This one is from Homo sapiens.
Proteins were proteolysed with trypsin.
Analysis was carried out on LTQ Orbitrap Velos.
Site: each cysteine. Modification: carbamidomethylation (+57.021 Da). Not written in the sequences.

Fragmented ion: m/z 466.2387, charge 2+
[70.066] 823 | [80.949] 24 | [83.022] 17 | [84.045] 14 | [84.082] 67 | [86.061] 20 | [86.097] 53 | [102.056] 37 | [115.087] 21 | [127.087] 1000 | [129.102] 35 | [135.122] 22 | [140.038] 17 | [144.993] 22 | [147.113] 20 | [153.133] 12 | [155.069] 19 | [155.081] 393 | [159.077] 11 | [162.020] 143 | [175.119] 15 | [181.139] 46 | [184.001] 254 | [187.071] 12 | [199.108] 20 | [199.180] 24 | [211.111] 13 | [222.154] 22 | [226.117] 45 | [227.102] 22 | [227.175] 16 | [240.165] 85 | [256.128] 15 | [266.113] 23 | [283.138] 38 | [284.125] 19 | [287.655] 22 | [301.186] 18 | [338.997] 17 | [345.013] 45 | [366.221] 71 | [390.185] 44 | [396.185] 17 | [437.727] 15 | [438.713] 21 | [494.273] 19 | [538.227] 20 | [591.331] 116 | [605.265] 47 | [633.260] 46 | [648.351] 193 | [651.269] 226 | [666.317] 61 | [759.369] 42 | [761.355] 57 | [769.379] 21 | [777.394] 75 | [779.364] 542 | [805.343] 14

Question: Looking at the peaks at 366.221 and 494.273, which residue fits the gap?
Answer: The gap is 128.052, which matches glutamine (Q), residue mass 128.059.

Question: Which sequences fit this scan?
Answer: {"GPEGPQGQR(+6)": "99%"}

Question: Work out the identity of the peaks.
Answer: 70.066 [imm. P] | 84.045 [imm. E-18] | 102.056 [imm. E] | 127.087 [a2] | 155.081 [b2] | 159.077 [int. EG-28] | 181.139 [y1] | 187.071 [int. EG] | 199.108 [int. PE-28] | 226.117 [int. PQ] | 227.102 [int. PE] | 256.128 [a3] | 266.113 [b3-18] | 283.138 [int. GPQ] | 284.125 [b3] | 287.655 [y5-17^2] | 366.221 [y3] | 437.727 [y8^2] | 494.273 [y4] | 591.331 [y5] | 605.265 [b7-18] | 648.351 [y6] | 777.394 [y7]

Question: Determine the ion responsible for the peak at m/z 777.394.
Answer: The peak at m/z 777.394 belongs to y7, i.e. the last 7 residues (EGPQGQR), charge 1+.

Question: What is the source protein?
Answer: Collagen alpha-2(V) chain (COL5A2, P05997), residues 396 to 404.

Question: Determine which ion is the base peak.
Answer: m/z 127.087 is a2: the first 2 residues (GP), charge 1+, minus CO.